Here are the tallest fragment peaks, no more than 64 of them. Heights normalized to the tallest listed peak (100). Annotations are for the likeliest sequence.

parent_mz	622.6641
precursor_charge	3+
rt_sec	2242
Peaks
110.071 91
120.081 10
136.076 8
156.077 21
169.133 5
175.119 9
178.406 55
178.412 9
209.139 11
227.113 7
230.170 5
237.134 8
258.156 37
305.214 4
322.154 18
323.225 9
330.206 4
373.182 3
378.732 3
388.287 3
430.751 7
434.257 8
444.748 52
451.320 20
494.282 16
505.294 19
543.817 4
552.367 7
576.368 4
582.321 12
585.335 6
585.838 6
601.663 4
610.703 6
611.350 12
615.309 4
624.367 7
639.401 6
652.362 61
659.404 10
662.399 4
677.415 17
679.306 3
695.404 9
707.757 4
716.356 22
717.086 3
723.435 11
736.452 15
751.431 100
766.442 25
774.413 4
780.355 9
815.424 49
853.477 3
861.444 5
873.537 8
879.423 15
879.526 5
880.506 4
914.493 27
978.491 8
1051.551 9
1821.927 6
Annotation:
175.119: y1+
322.154: y2+
679.306: y5+
780.355: y6+
879.423: y7+
978.491: y8+
434.257: b1+
505.294: b2+
652.362: b3+
751.431: b4+
444.748: b5++
494.282: b6++
543.817: b7++
258.156: y2-CH4SO+
373.182: y3-CH4SO+
615.309: y5-CH4SO+
716.356: y6-CH4SO+
815.424: y7-CH4SO+
914.493: y8-CH4SO+
1051.551: y9-CH4SO+
585.335: b8-H2O++
624.367: a3+
723.435: a4+
209.139: internal VH-CO
237.134: internal VH
110.071: immonium H
120.081: immonium F
305.214: tag ion
585.838: b8-H2O++ 13C
Candidate sequences:
#1 (tmtpro)-EAFVHVVTLEDM(ox)R, 0.99
Modified residues: a TMTpro tag on the N-terminus and oxidation on M12
Elemental formula: C76[13C]7H133N19[15N]2O25S
Precursor neutral mass: 1864.970 Da
Order not shown by the fragments: L9-D11
Likely interfering peptide: (tmtpro)-NYLALQSYC(cam)K(tmtpro), charge 3, m/z 623.35; its peaks: y1+ 451.320, b2+ 582.321, y2+ 611.350, b3+ 695.404, b4+ 766.442, y3+ 774.413, y4+ 861.444, b5+ 879.526

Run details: This one is from Homo sapiens. The digesting enzyme was trypsin. Fragmentation by HCD; spectra measured on Orbitrap Fusion Lumos.